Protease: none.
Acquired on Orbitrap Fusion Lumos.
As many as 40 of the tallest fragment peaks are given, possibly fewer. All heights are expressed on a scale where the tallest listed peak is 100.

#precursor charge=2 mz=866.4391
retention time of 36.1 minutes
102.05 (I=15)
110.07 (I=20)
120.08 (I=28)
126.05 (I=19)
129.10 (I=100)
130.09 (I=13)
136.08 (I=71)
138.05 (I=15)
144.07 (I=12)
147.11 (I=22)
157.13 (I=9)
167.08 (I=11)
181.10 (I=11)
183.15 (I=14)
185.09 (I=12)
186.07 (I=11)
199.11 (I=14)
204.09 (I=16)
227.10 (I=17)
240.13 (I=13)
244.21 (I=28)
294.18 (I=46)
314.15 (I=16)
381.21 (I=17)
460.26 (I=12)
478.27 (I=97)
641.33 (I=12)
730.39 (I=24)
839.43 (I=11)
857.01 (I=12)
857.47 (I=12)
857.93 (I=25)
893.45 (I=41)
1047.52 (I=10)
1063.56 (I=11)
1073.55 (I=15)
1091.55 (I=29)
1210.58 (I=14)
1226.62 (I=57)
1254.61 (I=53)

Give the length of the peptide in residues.
Peptide length = 14 residues.

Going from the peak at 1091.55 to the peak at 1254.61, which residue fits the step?
A gap of 163.06 fits tyrosine (Y), residue mass 163.06.

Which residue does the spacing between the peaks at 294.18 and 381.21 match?
The gap equals 87.03 and corresponds to serine (S), which has a residue mass of 87.03.

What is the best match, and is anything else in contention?
RPFISEYPTYPSFK
Assignment confidence: confident, 99%
Could also be: none in contention

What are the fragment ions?
mz,ion
102.05,immonium E
120.08,immonium F
129.10,y1-18
130.09,y1-17
136.08,immonium Y
147.11,y1
167.08,int(PS-18)
181.10,int(PT-18)
185.09,int(PS)
199.11,int(PT)
294.18,y2
381.21,y3
460.26,y4-18
478.27,y4
641.33,y5
730.39,b6
839.43,y7
857.93,precursor-17^2
893.45,b7
1063.56,a9
1073.55,b9-18
1091.55,b9
1226.62,a10
1254.61,b10

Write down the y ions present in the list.
y1, y2, y3, y4, y5 and y7.